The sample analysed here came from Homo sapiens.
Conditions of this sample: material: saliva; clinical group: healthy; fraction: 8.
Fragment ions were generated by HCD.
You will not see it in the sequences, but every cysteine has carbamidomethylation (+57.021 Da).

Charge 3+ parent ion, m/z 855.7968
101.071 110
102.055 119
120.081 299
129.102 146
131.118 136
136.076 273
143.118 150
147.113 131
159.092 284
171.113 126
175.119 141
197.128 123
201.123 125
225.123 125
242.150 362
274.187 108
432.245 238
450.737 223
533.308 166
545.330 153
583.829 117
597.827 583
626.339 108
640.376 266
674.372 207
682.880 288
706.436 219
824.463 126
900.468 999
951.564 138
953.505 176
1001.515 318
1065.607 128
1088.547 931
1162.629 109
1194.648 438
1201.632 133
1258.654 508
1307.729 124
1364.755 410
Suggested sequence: IQELRPTLNELGISTPEELGLDK
Certainty: 99%
Could also be: none close
Chemical formula: C112H189N29O39; Error: -0.5 ppm; Bonds covered: 14 of 22; Organism: Homo sapiens; Observed mass: 2564.369 Da; Order not fixed by the main ion series: I1-Q2, E3-R5, P6-L8, P16-E17, G20-D22
Matched peaks: y8 900.468, y10 1088.547, b10(2+) 597.827, y12 1258.654, b10 1194.648, b12 1364.755, b2 242.150, y9 1001.515, b12(2+) 682.880, b5 640.376, y4 432.245, y8(2+) 450.737, y6 674.372, b9(2+) 533.308, y5 545.330, internal-LG-28 143.118, y1-18 129.102, b8 951.564, y11 1201.632, y1 147.113, b9 1065.607, internal-LG 171.113, b15-18(2+) 824.463, b2-17 225.123, internal-IS 201.123, b11 1307.729, E immonium 102.055, Q immonium 101.071, y21(2+) 1162.629